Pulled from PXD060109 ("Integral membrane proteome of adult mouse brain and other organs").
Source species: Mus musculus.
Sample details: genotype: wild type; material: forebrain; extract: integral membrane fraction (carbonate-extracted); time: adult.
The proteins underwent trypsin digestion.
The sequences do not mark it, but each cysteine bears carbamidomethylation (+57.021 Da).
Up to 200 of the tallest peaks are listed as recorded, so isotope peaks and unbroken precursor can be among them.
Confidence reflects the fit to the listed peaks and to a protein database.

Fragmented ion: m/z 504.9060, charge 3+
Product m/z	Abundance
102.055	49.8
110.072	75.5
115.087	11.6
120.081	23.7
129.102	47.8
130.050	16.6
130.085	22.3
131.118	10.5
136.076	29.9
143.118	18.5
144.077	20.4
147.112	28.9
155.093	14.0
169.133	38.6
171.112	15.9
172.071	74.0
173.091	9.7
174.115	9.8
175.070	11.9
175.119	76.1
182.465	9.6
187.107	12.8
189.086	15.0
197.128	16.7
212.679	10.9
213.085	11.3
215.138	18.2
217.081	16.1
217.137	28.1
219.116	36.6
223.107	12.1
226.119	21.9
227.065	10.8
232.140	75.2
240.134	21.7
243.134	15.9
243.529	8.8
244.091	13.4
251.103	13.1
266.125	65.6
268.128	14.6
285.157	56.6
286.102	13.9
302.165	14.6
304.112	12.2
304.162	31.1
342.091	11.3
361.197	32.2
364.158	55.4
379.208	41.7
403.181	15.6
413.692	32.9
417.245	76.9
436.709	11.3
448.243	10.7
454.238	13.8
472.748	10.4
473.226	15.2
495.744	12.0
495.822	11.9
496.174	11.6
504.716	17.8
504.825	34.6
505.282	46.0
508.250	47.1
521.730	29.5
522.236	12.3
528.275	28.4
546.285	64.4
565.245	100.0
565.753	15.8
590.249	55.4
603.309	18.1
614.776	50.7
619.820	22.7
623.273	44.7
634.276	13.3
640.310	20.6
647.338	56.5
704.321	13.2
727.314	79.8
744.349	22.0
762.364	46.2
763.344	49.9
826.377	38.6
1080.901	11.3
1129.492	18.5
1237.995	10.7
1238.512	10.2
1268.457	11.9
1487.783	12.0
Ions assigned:
| m/z | ion |
|---|---|
| 175.119 | y_1 |
| 232.140 | y_2 |
| 590.249 | y_5 |
| 727.314 | y_6 |
| 364.158 | y_6++ |
| 826.377 | y_7 |
| 413.692 | y_7++ |
| 521.730 | y_9++ |
| 1129.492 | y_10 |
| 565.245 | y_10++ |
| 614.776 | y_11++ |
| 172.071 | b_2 |
| 285.157 | b_3 |
| 268.128 | b_3-NH3 |
| 144.077 | a_2 |
| 286.102 | int(SSE-H2O) |
| 304.112 | int(SSE) |
| 403.181 | int(VSSE) |
| 496.174 | int(HNED) |
| 102.055 | imm. E |
| 110.072 | imm. H |
| 522.236 | y_9++ isotope |
Peptide matches:
#1 NGLVSSEVHNEDGR [confident]
Mods: none; Chemical formula: C60H97N21O25; Calculated monoisotopic mass: 1511.6964 Da; Protein: Transmembrane protein 106B (Tmem106b, Q80X71); Protein positions: 29-42; Taxon: Mus musculus; Measured neutral mass: 1511.696 Da